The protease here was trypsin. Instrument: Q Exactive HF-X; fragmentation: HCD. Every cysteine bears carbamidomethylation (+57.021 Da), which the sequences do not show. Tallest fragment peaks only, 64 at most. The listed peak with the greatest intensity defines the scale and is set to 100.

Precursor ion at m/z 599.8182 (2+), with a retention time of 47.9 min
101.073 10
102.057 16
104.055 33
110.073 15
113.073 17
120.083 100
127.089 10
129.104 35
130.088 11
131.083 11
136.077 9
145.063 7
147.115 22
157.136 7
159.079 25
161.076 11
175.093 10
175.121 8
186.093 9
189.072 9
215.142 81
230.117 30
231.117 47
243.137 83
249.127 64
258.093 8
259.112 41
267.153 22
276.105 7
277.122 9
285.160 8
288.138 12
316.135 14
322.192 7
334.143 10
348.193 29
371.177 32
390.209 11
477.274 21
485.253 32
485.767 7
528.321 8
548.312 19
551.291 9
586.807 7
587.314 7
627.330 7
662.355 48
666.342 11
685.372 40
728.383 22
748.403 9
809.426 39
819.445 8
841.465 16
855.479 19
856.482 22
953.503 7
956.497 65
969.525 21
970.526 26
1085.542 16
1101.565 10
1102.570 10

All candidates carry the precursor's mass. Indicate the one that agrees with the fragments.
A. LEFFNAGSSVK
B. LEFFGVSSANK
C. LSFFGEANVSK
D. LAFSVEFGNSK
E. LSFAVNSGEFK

A. Matches (b and y ions) = 9 for A, 7 for B, 3 for C, 3 for D and 3 for E.

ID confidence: 0.99
Interpreted peaks: 102.057 immonium E | 120.083 immonium F | 129.104 y_1-H2O | 130.088 y_1-NH3 | 147.115 y_1 | 215.142 a_2 | 243.137 b_2 | 390.209 b_3 | 477.274 y_5 | 548.312 y_6 | 662.355 y_7 | 809.426 y_8 | 956.497 y_9 | 1085.542 y_10
Apparently also in the isolation window: EFGMSAAMNGISLHGGSK/3 at m/z 598.62, with 277.122 b_2 | 334.143 b_3 | 348.193 y_4 | 485.253 y_5 | 685.372 y_7 | 855.479 y_9 | 969.525 y_10